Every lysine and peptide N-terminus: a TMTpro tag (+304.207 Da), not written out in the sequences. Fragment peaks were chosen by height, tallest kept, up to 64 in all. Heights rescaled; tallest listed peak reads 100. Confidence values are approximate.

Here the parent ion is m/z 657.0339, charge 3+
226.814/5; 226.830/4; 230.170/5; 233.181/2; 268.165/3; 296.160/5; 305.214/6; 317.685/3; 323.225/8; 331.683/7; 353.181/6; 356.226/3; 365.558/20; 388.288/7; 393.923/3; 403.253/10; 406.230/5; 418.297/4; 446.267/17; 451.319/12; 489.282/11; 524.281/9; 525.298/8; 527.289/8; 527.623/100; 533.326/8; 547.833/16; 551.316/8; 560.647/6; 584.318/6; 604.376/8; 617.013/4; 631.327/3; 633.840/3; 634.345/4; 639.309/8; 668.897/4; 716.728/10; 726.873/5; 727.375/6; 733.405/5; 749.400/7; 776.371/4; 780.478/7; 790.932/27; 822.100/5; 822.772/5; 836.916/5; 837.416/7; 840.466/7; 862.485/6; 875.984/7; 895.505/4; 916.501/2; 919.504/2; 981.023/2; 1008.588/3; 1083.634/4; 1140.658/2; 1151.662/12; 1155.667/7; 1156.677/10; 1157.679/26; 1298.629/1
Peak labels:
525.298: b2+
331.683: b3++
547.833: b4++
604.376: b5++
668.897: b6++
790.932: b8++
840.466: b9++
875.984: b10++
305.214: intact tag
Best candidate: GYHKIEEDVAIS - firm
Mods: only the fixed ones | Monoisotopic mass: 1968.0813 Da | Mass error: -0.7 ppm | Intensity explained: 17% | Bonds covered: 8 of 11 | Protein's organism: Bdellovibrio bacteriovorus | Order not shown by the fragments: G1-Y2, E7-D8, I11-S12

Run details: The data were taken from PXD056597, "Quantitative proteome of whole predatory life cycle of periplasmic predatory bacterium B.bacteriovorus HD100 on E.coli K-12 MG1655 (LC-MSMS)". Derived from Bdellovibrio bacteriovorus HD100. Recorded for this sample: strain: HD100 and K-12 MG1655; material: cell pellet; genotype: wild type; medium: Ca/HEPES buffer. Protein digestion was performed with trypsin. Spectra were acquired on Orbitrap Fusion Lumos.